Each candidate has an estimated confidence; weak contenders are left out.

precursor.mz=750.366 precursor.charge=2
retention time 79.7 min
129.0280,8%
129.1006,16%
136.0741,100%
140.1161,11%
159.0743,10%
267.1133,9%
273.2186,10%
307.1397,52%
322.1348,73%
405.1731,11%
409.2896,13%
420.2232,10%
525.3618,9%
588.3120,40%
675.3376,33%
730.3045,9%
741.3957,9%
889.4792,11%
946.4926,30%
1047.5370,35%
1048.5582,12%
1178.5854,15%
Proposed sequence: TGYMTGTISPAIC(+57.02)K
Certainty: 99%
Competing matches: none
Elemental formula: C64H106N16O21S2; Calculated mass: 1498.7160 Da; Intensity explained: 81%; Backbone bonds with an ion: 9 of 13; Precursor neutral mass: 1498.717 Da
Assigned peaks:
129.1006,y1-H2O+
136.0741,Y immonium
159.0743,b2+
307.1397,y2+
322.1348,b3+
420.2232,y3+
588.3120,y5+
675.3376,y6+
889.4792,y8+
946.4926,y9+
1047.5370,y10+
1178.5854,y11+

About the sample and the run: The study identifies Nicotiana benthamiana proteins that bind RNA fragments or signal sequences involved in selective small-RNA accumulation. RNA baits were used to trap interacting proteins, which were then identified by LC-MS/MS. The sample: organism: Nicotiana benthamiana. The protease used was trypsin. Peptides were fragmented with HCD and the spectra were recorded on Orbitrap Exploris 480.